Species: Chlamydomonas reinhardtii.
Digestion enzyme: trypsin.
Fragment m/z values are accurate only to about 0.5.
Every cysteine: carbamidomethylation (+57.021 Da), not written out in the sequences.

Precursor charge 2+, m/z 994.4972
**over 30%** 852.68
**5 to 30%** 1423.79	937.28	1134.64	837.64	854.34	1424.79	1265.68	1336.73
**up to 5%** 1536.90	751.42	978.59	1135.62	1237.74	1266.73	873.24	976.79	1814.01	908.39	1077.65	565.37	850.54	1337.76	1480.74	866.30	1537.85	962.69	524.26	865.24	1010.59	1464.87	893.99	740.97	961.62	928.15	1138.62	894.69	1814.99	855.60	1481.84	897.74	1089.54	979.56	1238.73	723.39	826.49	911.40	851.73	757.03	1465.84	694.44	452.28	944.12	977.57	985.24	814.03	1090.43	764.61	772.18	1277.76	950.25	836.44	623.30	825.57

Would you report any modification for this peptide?
No, there is none to report.

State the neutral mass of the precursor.
1986.980 Da, where the mass equals 2 times (m/z − 1.00728).

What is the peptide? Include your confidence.
DKAHLSAMGVQVGAVSFDR
Estimated probability: 0.99

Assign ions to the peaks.
524.26 -> y4 | 694.44 -> y6 +AV | 751.42 -> y7 +G | 850.54 -> y8 +V | 978.59 -> y9 +Q | 1077.65 -> y10 +V | 1134.64 -> y11 +G | 1265.68 -> y12 +M | 1336.73 -> y13 +A | 1423.79 -> y14 +S | 1536.90 -> y15 +L | 873.24 -> y17(2+) +AH | 937.28 -> y18(2+) +K | 565.37 -> b5 | 854.34 -> b8 +SAM | 1010.59 -> b10 +GV | 1138.62 -> b11 +Q | 1237.74 -> b12 +V | 1464.87 -> b15 +GAV | 1814.01 -> b18 +SFD | 851.73 -> y8 13C | 979.56 -> y9 13C | 1135.62 -> y11 13C | 1238.73 -> b12 13C | 1424.79 -> y14 13C | 1465.84 -> b15 13C | 1537.85 -> y15 13C | 1814.99 -> b18 13C

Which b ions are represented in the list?
b5, b8, b10, b11, b12, b15 and b18.